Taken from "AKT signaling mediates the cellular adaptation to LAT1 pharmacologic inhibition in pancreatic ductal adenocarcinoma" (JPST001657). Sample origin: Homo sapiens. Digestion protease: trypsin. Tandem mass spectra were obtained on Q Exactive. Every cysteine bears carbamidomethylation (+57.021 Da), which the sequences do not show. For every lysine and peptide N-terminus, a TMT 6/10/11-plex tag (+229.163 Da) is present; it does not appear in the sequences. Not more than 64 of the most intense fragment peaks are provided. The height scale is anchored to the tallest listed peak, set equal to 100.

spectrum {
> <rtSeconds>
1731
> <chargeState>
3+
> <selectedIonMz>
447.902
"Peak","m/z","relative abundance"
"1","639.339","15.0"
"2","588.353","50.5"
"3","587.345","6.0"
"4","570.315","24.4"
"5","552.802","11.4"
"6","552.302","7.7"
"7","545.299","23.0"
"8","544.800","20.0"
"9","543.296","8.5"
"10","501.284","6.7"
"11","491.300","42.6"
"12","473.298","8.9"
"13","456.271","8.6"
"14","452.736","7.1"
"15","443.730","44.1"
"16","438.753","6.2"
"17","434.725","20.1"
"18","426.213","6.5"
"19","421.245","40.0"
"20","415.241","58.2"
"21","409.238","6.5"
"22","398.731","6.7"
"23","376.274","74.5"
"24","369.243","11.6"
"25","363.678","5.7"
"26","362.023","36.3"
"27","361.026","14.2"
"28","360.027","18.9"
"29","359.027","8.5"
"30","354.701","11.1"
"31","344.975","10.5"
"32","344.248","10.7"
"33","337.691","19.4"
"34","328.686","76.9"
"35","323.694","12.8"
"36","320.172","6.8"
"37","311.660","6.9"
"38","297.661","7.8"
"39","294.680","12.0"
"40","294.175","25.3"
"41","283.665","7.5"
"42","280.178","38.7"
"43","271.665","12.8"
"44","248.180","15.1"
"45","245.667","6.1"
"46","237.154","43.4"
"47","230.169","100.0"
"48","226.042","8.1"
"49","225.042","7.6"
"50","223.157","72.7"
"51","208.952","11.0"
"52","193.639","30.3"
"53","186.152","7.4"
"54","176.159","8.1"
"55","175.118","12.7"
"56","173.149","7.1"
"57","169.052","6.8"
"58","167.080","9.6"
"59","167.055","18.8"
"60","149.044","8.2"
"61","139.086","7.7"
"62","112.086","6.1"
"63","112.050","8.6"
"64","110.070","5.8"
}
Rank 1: RSNS(+79.97)PDK - very high, 99%
PTMs: phosphorylation on S4 | Matched intensity: 47% | Protein: Coiled-coil domain-containing protein 6 (CCDC6, Q16204)
Explained peaks: 112.086 immonium R-NH3, 193.639 b1++, 230.169 intact tag, 237.154 b2++, 294.175 b3++, 294.680 y3++, 328.686 b4-H3PO4++, 376.274 y1, 415.241 precursor-H3PO4+++, 434.725 b6-H3PO4++, 456.271 b2-NH3, 473.298 b2, 491.300 y2, 570.315 b3-NH3, 587.345 b3, 588.353 y3